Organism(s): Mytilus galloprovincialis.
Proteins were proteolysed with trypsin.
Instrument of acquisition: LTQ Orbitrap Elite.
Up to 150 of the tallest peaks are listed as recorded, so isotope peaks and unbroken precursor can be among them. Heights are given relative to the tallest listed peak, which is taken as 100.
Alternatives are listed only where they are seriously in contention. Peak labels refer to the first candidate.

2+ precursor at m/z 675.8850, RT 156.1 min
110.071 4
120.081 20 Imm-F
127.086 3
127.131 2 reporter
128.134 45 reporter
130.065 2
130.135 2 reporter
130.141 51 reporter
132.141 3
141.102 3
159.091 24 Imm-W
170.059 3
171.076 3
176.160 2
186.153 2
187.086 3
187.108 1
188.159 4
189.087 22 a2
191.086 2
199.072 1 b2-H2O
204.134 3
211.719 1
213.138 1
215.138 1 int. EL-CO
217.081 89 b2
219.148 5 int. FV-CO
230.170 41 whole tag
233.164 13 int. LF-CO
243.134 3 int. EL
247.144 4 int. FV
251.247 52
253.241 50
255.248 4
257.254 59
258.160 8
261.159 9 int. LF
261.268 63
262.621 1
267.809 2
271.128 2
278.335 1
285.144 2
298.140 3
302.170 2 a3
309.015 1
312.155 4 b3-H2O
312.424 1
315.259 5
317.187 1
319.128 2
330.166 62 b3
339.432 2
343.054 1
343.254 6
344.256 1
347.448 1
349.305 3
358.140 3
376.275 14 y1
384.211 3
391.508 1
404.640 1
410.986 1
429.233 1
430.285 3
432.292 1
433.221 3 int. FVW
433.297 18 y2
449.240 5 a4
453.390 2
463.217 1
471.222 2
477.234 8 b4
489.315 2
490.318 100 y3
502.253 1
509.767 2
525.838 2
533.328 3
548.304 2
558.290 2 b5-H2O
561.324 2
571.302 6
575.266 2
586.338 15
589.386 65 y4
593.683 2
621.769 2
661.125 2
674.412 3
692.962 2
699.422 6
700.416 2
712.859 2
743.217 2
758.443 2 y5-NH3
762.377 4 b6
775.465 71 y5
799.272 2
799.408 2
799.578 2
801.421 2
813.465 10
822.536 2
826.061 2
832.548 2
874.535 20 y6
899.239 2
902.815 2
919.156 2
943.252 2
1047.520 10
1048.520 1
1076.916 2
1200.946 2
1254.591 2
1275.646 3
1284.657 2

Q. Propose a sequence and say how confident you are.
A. SELFVWVGGK(tmt) [confident]

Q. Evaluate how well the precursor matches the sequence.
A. With a calculated m/z of 675.8846, the error comes to +0.6 ppm.

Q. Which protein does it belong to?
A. Actin-modulator (MGAL_10B082711, A0A8B6HGI4), residues 313 to 322.